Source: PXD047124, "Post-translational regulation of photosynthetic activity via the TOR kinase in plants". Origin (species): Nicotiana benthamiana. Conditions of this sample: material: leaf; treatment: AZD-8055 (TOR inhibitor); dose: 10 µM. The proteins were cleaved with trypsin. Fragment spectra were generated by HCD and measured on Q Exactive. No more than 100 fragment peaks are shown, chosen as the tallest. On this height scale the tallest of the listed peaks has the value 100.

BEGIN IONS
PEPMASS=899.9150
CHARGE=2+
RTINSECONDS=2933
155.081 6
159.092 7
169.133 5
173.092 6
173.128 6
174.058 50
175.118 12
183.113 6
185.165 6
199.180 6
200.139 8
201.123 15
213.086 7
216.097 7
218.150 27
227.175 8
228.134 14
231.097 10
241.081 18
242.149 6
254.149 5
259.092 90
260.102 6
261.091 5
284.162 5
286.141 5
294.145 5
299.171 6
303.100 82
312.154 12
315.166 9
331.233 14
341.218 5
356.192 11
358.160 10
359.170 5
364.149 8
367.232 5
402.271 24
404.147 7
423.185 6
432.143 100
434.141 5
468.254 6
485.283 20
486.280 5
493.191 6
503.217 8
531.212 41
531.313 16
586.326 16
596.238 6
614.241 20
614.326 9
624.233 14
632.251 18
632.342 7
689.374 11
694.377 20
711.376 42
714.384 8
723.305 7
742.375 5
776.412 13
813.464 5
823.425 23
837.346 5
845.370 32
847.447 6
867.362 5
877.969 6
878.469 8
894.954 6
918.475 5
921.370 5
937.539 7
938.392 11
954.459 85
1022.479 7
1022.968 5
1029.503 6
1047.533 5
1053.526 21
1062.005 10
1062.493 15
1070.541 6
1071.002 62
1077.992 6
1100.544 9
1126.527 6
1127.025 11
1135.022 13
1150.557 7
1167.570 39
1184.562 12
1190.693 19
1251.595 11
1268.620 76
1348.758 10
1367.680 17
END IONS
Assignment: [Acetyl]-MEEVTNVMEYEAIAK
Estimated confidence: 99%
Close rivals: none
PTMs: acetylation on the N-terminus; Monoisotopic mass: 1797.8165 Da; Mass error: -0.6 ppm; Bonds covered: 13 of 14; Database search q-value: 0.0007; Order not shown by the fragments: A14-K15
Explained peaks: 218.150 (y2), 331.233 (y3), 402.271 (y4), 531.313 (y5), 694.377 (y6), 823.425 (y7), 954.459 (y8), 1053.526 (y9), 1167.570 (y10), 1268.620 (y11), 1367.680 (y12), 174.058 (b1), 303.100 (b2), 432.143 (b3), 531.212 (b4), 845.370 (b7), 200.139 (y2-H2O), 201.123 (y2-NH3), 1251.595 (y11-NH3), 404.147 (a3), 503.217 (a4), 216.097 (internal-TN), 231.097 (internal-EE-CO), 241.081 (internal-EE-H2O), 259.092 (internal-EE), 261.091 (internal-ME), 315.166 (internal-VTN), 358.160 (internal-EEV), 364.149 (internal-YEA), 493.191 (internal-EYEA)